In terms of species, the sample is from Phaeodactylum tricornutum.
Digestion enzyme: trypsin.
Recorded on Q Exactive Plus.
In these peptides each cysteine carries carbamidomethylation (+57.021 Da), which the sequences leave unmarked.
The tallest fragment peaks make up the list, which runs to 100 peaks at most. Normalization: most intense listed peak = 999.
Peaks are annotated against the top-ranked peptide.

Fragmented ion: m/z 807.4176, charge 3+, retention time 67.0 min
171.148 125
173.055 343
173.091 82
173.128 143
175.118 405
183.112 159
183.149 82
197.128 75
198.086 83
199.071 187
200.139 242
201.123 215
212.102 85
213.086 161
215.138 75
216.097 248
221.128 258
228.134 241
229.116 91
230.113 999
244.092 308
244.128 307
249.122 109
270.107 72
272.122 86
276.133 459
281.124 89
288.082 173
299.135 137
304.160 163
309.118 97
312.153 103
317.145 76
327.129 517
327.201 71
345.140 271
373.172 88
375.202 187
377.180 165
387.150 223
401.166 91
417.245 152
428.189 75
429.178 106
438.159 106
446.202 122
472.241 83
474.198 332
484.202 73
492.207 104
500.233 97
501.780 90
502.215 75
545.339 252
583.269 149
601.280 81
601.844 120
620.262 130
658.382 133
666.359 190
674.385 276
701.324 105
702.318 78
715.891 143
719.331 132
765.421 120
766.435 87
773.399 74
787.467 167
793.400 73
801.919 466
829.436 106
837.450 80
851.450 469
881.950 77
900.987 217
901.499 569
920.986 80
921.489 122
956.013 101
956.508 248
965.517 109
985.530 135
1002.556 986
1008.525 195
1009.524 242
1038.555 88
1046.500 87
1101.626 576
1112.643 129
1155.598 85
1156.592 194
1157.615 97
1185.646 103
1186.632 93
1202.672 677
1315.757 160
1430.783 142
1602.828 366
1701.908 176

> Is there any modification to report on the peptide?
Yes, the following: deamidation on N1.

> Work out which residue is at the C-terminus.
R, arginine.

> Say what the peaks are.
  175.118 y1
  304.160 y2
  417.245 y3
  545.339 y4
  674.385 y5
  787.467 y6
  901.499 y7
  1002.556 y8
  501.780 y8++
  1101.626 y9
  1202.672 y10
  601.844 y10++
  1315.757 y11
  658.382 y11++
  1430.783 y12
  715.891 y12++
  773.399 y13++
  1602.828 y14
  801.919 y14++
  1701.908 y15
  851.450 y15++
  900.987 y16++
  1038.555 y18++
  173.055 b2
  244.092 b3
  345.140 b4
  492.207 b5
  620.262 b6
  719.331 b7
  985.530 y8-NH3
  1185.646 y10-NH3
  793.400 y14-NH3++
  956.013 y17-H2O++
  956.508 y17-NH3++
  327.129 b4-H2O
  474.198 b5-H2O
  701.324 b7-H2O
  216.097 a3
  317.145 a4
  173.091 internal AT
  173.128 internal TV-CO
  183.112 internal TV-H2O
  197.128 internal LT-H2O
  200.139 internal QV-CO
  201.123 internal TV
  212.102 internal GAT-H2O
  215.138 internal LT
  221.128 internal TF-CO
  228.134 internal QV
  229.116 internal DL
  230.113 internal GAT
  249.122 internal TF
  272.122 internal VGD
  276.133 internal FQ
  288.082 internal GDD
  327.201 internal QVV
  375.202 internal FQV
  377.180 internal TFQ
  387.150 internal VGDD
  401.166 internal GDDL

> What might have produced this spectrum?
N[Deamidated]GATFQVVGDDLTVTNIEKIER (98%)

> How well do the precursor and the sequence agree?
We calculate m/z 807.4150, so the error is +3.3 ppm.

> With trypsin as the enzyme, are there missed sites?
After K19; 1 in total.

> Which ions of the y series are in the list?
y1, y2, y3, y4, y5, y6, y7, y8, y9, y10, y11, y12, y13, y14, y15, y16 and y18.